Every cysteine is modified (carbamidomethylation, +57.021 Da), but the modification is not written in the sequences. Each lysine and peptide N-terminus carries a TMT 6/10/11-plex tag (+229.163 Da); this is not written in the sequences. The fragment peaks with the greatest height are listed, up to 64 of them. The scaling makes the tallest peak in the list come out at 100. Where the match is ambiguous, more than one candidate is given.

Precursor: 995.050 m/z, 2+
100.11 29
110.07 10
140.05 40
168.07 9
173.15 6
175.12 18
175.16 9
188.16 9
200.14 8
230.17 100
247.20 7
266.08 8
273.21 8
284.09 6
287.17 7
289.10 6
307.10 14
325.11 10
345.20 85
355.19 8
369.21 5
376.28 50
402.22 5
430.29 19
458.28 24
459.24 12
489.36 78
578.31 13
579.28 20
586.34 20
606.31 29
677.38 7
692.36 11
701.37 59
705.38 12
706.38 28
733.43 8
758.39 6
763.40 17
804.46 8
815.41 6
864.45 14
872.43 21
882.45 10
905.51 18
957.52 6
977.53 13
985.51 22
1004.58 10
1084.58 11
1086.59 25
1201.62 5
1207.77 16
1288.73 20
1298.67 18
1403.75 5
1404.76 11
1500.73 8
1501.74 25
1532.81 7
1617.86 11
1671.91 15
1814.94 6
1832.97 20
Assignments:
| m/z | ion |
|---|---|
| 230.17 | intact tag |
| 345.20 | b1 |
| 376.28 | y1 |
| 430.29 | a2 |
| 458.28 | b2 |
| 489.36 | y2 |
| 586.34 | b3 |
| 701.37 | b4 |
| 733.43 | y4 |
| 758.39 | b5 |
| 804.46 | y5 |
| 815.41 | b6 |
| 872.43 | b7 |
| 905.51 | y6 |
| 957.52 | a8 |
| 985.51 | b8 |
| 1004.58 | y7 |
| 1084.58 | b9 |
| 1288.73 | y11 |
| 1403.75 | y12 |
| 1500.73 | b13 |
Candidates:
- DIQDGGGIVTAEDLK, 99%
Modified residues: only the fixed ones
Molecular formula: C80[13C]8H147N19[15N]2O30
Intensity explained: 51%
Backbone bonds with an ion: 13 of 14
Protein: Gamma-glutamyltransferase (NEMVEDRAFT_v1g189103, A7SF26)
Residues: 252-266
Species: Nematostella vectensis
Observed mass: 1988.085 Da
Residues whose order the peaks leave open: E12-D13

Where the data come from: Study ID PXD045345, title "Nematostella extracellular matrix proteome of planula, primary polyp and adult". The sample analysed here came from Nematostella vectensis. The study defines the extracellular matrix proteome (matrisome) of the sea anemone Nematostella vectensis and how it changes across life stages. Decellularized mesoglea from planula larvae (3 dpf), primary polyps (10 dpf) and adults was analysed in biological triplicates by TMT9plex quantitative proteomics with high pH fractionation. Protein digestion was performed with trypsin. Instrument for these spectra: Q Exactive.